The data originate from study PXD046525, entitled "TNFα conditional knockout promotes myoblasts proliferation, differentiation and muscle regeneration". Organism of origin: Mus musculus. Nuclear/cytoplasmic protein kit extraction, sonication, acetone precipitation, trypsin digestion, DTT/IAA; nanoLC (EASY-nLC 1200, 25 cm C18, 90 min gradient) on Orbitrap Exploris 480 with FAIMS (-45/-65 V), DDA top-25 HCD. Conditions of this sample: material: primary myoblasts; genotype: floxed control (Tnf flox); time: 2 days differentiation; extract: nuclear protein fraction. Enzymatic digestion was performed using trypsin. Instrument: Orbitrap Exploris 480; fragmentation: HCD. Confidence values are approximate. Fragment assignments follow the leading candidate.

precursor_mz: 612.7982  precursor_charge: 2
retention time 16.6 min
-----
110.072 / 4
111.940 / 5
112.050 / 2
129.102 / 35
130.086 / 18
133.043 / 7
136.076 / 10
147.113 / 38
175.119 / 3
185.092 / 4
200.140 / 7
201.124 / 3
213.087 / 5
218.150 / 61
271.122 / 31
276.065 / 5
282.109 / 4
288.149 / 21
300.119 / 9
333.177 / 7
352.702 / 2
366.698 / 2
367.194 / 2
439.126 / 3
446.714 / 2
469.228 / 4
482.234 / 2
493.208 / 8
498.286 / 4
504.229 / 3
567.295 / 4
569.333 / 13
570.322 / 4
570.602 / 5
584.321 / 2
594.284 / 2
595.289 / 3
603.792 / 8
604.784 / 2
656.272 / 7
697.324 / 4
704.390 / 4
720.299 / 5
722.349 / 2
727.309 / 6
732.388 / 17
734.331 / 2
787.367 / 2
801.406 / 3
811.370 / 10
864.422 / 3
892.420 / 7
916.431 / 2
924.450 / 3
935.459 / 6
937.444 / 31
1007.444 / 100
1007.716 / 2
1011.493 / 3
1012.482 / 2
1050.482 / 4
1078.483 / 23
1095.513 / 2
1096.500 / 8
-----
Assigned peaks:
  147.113 y1 +K
  218.150 y2 +A
  333.177 y3 +D
  493.208 y4 +C[+57.0215]
  656.272 y5 +Y
  727.309 y6 +A
  937.444 y8 +PL
  469.228 y8(2+)
  288.149 b2 +MR
  498.286 b4 +PL
  732.388 b6 +AY
  366.698 b6(2+)
  892.420 b7 +C[+57.0215]
  446.714 b7(2+)
  1007.444 b8 +D
  504.229 b8(2+)
  1078.483 b9 +A
  129.102 y1-18
  130.086 y1-17
  200.140 y2-18
  201.124 y2-17
  271.122 b2-17
  367.194 b3-18
  704.390 a6
  864.422 a7
  1050.482 a9
  603.792 p-18(2+)
  276.065 int(C[+57.0215]D)
  439.126 int(YC[+57.0215]D)
  720.299 int(PLAYC[+57.0215]D)
  133.043 C(cam) immonium
  136.076 Y immonium
Putative IDs: {"MRPLAYC[+57.0215]DAK": 0.99}
Mods: carbamidomethylation on C7; Molecular formula: C52H85N15O15S2; Theoretical neutral mass: 1223.5791 Da; Explained intensity: 79%; Bond coverage: 7 of 9; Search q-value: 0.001; Peptide ends: one end was not made by the enzyme; Order taken from the database: M1-R2, P3-L4